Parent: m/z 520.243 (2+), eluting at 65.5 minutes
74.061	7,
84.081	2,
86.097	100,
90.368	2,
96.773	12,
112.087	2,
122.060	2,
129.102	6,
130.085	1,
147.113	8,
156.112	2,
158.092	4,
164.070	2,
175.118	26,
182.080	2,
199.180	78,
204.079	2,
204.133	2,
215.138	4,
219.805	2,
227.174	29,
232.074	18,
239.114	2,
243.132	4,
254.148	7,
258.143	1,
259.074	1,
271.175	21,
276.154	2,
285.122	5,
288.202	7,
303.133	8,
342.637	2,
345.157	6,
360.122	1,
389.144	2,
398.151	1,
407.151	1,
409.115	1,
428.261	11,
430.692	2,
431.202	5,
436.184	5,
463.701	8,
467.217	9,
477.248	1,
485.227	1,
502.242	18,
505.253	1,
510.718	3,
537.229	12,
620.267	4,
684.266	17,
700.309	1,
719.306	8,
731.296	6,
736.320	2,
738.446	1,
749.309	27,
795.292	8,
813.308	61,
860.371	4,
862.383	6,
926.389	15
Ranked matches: {"LLEM[+15.9949]TC[+57.0215]EK": "firm, 99%"}
Monoisotopic mass: 1038.4726 Da
Explained peaks: 86.10 -> imm. L/I, 199.18 -> a2, 813.31 -> y6, 227.17 -> b2, 749.31 -> y6-CH4SO, 684.27 -> y5, 926.39 -> y7, 537.23 -> y4, 795.29 -> y6-H2O, 463.70 -> y7²⁺, 147.11 -> y1, 74.06 -> imm. T, 129.10 -> y1-H2O, 436.18 -> y3, 215.14 -> LE-CO internal, 620.27 -> y5-CH4SO, 243.13 -> LE internal, 276.15 -> y2, 84.08 -> imm. K-NH3, 342.64 -> y5²⁺, 398.15 -> y6-H2O²⁺, 258.14 -> y2-H2O, 130.09 -> y1-NH3

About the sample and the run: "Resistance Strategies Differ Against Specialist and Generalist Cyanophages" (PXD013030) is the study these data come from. Conditions of this sample: organism: Synechococcus; treatment: cyanophage infection. Protease for the digest: trypsin. Acquired on Q Exactive with HCD.